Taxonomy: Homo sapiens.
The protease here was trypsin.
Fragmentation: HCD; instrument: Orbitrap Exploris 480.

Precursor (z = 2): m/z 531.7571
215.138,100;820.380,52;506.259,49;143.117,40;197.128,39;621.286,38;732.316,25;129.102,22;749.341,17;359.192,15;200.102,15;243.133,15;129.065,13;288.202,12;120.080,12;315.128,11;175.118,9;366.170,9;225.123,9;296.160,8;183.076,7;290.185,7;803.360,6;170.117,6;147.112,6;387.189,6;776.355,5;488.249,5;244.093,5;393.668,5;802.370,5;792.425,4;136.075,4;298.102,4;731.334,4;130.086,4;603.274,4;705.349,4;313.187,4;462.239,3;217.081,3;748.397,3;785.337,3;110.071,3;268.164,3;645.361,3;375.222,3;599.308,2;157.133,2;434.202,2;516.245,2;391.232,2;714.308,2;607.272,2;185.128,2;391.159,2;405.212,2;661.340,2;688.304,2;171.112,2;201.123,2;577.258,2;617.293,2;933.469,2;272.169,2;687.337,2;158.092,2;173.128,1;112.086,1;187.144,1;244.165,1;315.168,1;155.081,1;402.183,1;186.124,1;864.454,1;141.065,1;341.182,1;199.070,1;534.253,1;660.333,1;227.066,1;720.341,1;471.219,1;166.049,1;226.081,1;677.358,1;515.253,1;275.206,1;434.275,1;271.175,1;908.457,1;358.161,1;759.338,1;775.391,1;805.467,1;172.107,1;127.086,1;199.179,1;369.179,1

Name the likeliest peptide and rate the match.
1. EISGVEDWK, probability 0.95

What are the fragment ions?
129.10 y1-18, 130.09 y1-17, 147.11 y1, 215.14 a2, 225.12 b2-18, 243.13 b2, 359.19 a4, 369.18 b4-18, 387.19 b4, 402.18 y7-17^2+, 577.26 y4, 802.37 y7-18, 803.36 y7-17, 820.38 y7, 933.47 y8